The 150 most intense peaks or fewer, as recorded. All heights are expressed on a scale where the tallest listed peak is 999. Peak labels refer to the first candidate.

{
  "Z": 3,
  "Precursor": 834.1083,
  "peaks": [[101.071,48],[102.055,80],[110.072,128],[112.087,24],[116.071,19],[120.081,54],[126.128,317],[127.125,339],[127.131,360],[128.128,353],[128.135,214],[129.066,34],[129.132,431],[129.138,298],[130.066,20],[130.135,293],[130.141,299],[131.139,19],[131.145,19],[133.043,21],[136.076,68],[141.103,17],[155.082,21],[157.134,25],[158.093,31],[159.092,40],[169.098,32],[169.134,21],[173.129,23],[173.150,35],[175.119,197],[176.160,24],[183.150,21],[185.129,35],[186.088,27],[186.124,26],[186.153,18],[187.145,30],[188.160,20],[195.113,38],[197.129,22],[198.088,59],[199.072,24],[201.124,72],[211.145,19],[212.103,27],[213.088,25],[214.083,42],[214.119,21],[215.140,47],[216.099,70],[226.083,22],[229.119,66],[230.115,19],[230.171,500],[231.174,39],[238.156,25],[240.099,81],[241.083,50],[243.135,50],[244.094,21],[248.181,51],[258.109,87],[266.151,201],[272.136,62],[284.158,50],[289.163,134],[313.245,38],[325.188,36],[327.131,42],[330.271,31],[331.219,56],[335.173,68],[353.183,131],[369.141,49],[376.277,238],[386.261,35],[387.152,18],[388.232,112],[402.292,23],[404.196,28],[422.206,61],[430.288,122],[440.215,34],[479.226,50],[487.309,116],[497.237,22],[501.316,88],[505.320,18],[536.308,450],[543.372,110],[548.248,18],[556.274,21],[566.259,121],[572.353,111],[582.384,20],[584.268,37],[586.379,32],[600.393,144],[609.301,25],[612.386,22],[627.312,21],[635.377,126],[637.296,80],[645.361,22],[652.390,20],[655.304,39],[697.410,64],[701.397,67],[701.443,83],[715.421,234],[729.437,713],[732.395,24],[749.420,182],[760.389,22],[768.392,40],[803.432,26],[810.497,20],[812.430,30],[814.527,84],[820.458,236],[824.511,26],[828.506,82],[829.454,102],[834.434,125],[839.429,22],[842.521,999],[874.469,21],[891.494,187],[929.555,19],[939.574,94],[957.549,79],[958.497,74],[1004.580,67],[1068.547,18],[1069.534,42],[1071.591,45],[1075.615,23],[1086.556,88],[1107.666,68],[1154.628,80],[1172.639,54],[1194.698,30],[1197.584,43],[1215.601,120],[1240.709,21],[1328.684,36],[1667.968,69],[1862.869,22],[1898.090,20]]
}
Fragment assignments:
m/z 101.071: Imm-Q
m/z 102.055: a1
m/z 112.087: Imm-R-NH3
m/z 126.128: tag reporter
m/z 127.125: tag reporter
m/z 127.131: tag reporter
m/z 128.128: tag reporter
m/z 128.135: tag reporter
m/z 129.132: tag reporter
m/z 129.138: tag reporter
m/z 130.135: tag reporter
m/z 130.141: tag reporter
m/z 131.139: tag reporter
m/z 131.145: tag reporter
m/z 158.093: y1-NH3
m/z 175.119: y1
m/z 230.171: whole tag
m/z 231.174: whole tag 13C
m/z 272.136: y2-NH3
m/z 289.163: y2
m/z 369.141: internal-EQE-H2O
m/z 387.152: internal-EQE
m/z 388.232: y3
m/z 487.309: b2
m/z 501.316: y4
m/z 572.353: y5
m/z 582.384: b3-H2O
m/z 586.379: internal-K[+229.1629]ID
m/z 600.393: b3
m/z 697.410: b4-H2O
m/z 701.397: y6
m/z 715.421: b4
m/z 810.497: b5-H2O
m/z 812.430: y7-NH3
m/z 828.506: b5
m/z 829.454: y7
m/z 929.555: a6
m/z 957.549: b6
m/z 958.497: y8
m/z 1068.547: y9-H2O
m/z 1069.534: y9-NH3
m/z 1071.591: b7
m/z 1086.556: y9
m/z 1154.628: b8-H2O
m/z 1172.639: b8
m/z 1197.584: y10-H2O
m/z 1215.601: y10
m/z 1328.684: y11
Match: EK[+229.1629]IDLENTLEQEQEALVNR
Probability correct: 99%
Elemental formula: C103[13C]4H179N28[15N]O39
Bond coverage: 17 of 18
Source protein: Coiled-coil domain-containing protein 6 (CCDC6, Q16204)
Location: 198-216
Observed mass: 2499.303 Da

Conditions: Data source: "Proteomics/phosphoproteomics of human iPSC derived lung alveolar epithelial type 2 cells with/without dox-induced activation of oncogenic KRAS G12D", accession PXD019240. Species of origin: Homo sapiens. Conditions of this sample: strain: iPSC line with NKX2-1 GFP and SFTPC tdTomato reporters; material: iPSC-derived alveolar epithelial type 2 cells; genotype: doxycycline-inducible KRAS G12D in AAVS1; extract: whole proteome; tmt mix: doxycycline vs vehicle. Proteolysis was carried out with trypsin. Measured on Q Exactive HF-X. Multiply charged fragments may be listed at their singly charged m/z, since the data were charge-deconvoluted.